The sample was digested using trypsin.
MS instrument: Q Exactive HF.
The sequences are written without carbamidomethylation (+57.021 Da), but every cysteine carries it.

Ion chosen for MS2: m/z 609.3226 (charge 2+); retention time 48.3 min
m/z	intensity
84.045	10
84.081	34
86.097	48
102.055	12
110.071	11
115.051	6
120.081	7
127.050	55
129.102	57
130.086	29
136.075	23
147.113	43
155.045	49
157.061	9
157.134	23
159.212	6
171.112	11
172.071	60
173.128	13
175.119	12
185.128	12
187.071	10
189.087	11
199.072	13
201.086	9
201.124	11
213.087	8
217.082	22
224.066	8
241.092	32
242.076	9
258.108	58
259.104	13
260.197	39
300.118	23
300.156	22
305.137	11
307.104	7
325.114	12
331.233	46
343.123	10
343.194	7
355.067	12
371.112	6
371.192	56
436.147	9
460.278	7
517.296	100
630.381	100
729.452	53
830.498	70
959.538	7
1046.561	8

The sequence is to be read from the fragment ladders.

In neutral form, the 2+ precursor at m/z 609.3226 has a mass of 1216.631 Da.

The y ions, taken from the C-terminus, build up from water plus a proton (19.018):
y1 147.113: +128.095 = K
y2 260.197: +113.084 = L/I
y3 331.233: +71.036 = A
y4 460.278: +129.045 = E
y5 517.296: +57.018 = G
y6 630.381: +113.085 = L/I
y7 729.452: +99.071 = V
y8 830.498: +101.046 = T
y9 959.538: +129.040 = E
y10 1046.561: +87.023 = S
The last y ion falls 171.08 short of MH+, which corresponds to a gap that could be G + N

b series (read from the N-terminus; start 1.007, a proton):
b2 172.071: +171.064 = a gap that could be G + N
b3 259.104: +87.033 = S

These singly charged ions give only part of the sequence: [gap 171.064]SETVLGEALK. L = Leu or Ile.

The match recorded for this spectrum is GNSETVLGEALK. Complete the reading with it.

171.064 Da is GN, whose residues add up to 171.064.
Calculated mass 1216.630 Da; observed 1216.631 Da.

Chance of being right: 99%
Marked peaks: y5 = 517.296, y6 = 630.381, y8 = 830.498, b2 = 172.071, internal GEA = 258.108, y1-H2O = 129.102, internal LGEA = 371.192, y7 = 729.452, b2-NH3 = 155.045, immonium L/I = 86.097, y3 = 331.233, y1 = 147.113, y2 = 260.197, immonium K-NH3 = 84.081, b3-H2O = 241.092, y1-NH3 = 130.086, internal AL-CO = 157.134, internal LGE = 300.156, internal SE = 217.082, internal SE-H2O = 199.072, internal TV-CO = 173.128, b3 = 259.104, immonium E = 102.055, internal AL = 185.128, internal LG = 171.112, internal SE-CO = 189.087, internal TV = 201.124, immonium E-H2O = 84.045, internal GE = 187.071, internal EA = 201.086, b3-NH3 = 242.076, y10 = 1046.561, y9 = 959.538, y4 = 460.278